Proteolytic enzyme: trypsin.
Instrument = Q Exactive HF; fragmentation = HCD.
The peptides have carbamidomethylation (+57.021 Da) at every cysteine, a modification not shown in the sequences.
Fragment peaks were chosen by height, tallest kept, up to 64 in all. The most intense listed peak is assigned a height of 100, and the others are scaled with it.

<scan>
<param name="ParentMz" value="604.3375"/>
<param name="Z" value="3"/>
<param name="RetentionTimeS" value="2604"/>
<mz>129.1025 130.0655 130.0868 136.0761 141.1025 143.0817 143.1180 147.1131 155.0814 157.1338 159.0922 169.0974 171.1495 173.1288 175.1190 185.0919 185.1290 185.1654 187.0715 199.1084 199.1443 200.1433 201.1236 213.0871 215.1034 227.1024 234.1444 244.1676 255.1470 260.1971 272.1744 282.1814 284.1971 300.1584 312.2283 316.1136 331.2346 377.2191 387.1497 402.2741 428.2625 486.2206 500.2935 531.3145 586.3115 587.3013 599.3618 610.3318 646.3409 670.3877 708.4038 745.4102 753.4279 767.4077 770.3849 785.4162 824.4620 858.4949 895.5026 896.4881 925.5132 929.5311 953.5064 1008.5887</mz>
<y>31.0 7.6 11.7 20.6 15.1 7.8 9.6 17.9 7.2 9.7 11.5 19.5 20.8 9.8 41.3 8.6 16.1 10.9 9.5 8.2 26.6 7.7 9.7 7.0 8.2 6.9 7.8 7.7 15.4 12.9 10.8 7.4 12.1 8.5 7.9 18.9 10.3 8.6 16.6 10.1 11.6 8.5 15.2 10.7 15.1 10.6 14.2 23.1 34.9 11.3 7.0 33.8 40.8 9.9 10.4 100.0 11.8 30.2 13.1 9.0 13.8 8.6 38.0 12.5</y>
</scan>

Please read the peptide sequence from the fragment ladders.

The precursor has m/z 604.3375 and charge 3+, which gives a neutral mass of 1809.991 Da.

y series, C-terminal residue first, counted from water plus a proton (19.018):
y1 147.1131: +128.0953 = K
y2 260.1971: +113.0840 = L/I
y3 331.2346: +71.0375 = A
y4 402.2741: +71.0395 = A
y5 531.3145: +129.0404 = E
y6 646.3409: +115.0264 = D
y7 745.4102: +99.0693 = V
y8 858.4949: +113.0847 = L/I
y9 929.5311: +71.0362 = A
Last y ion to MH+: 881.47 = a gap, left open

b ions, from the N-terminus, starting at a proton (1.007):
b? 670.3877: +669.3804 = a gap, left open
b? 785.4162: +115.0285 = D
b? 953.5064: +168.0902 = a gap that may be A + P (this step gives no order)

From b 785.4162, y 929.5311 and the neutral mass: 97.06 = P

Together the steps give [669.3804]DPALVDEAALK, with each open stretch written as its mass. I and L are not distinguished.

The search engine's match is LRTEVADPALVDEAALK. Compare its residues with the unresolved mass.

Gap 669.3804 -> LRTEVA (669.381)
Whole peptide: calculated 1809.984 Da, measured 1809.991.

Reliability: secure
Peak assignments: 147.1131 [y1], 260.1971 [y2], 331.2346 [y3], 402.2741 [y4], 531.3145 [y5], 646.3409 [y6], 745.4102 [y7], 858.4949 [y8], 929.5311 [y9], 670.3877 [b6], 785.4162 [b7], 953.5064 [b9], 129.1025 [y1-H2O], 130.0868 [y1-NH3], 767.4077 [b7-H2O], 925.5132 [a9], 282.1814 [int PAL], 284.1971 [int ALV], 300.1584 [int EVA], 316.1136 [int DEA], 387.1497 [int DEAA]